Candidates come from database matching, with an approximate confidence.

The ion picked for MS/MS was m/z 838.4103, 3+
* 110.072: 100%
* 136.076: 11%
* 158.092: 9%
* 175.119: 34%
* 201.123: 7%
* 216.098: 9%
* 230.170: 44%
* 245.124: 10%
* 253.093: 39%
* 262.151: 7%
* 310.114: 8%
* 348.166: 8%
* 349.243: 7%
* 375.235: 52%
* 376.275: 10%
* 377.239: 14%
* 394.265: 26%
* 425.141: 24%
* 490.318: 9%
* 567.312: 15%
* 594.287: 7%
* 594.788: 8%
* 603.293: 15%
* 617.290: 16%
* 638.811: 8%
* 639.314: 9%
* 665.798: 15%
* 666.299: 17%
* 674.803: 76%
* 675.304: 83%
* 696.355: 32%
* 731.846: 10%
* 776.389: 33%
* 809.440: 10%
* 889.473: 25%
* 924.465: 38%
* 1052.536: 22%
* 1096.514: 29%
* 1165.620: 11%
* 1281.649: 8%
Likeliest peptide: [+229.1629]-FW[+3.9949]ELDGDHDLYISQADLSR
How sure: probable, 90%
Mods: a TMT 6/10/11-plex tag on the N-terminus and oxidation to kynurenine on W2; Elemental formula: C109[13C]4H166N27[15N]O37; Monoisotopic mass: 2512.2073 Da; Precursor error: +0.7 ppm; Intensity explained: 87%; Bond coverage: 14 of 18; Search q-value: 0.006; Protein match: 3222402P14Rik protein (Ppp2r3a, B2RXC8); Residues: 906-924; Species: Mus musculus
Assignments: imm(H) at 110.072, imm(Y) at 136.076, y1-NH3 at 158.092, y1 at 175.119, internal-IS at 201.123, internal-SQ at 216.098, cleaved tag at 230.170, y2-NH3 at 245.124, internal-DH at 253.093, y2 at 262.151, internal-GDH at 310.114, a1 at 349.243, y3 at 375.235, b1 at 377.239, internal-DGDH at 425.141, b2 at 567.312, b8++ at 617.290, b9-H2O++ at 665.798, b9-H2O++ isotope at 666.299, b9++ at 674.803, b9++ isotope at 675.304, b3 at 696.355, y7 at 776.389, b4 at 809.440, y8 at 889.473, b5 at 924.465, y9 at 1052.536, b7 at 1096.514, y10 at 1165.620

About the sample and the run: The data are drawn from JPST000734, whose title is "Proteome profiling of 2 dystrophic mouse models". The sample under study is from Mus musculus. Experimental condition: strain: C57BL/6 background; material: tibialis anterior muscle; health: mixed: healthy and Duchenne muscular dystrophy models; time: 16 weeks of age; multiplexed genotypes: wild type, mdx, mdx52 (3 mice each); fraction: IEF fraction 13. Digestion: trypsin. Spectra were acquired by HCD fragmentation; the instrument was Q Exactive.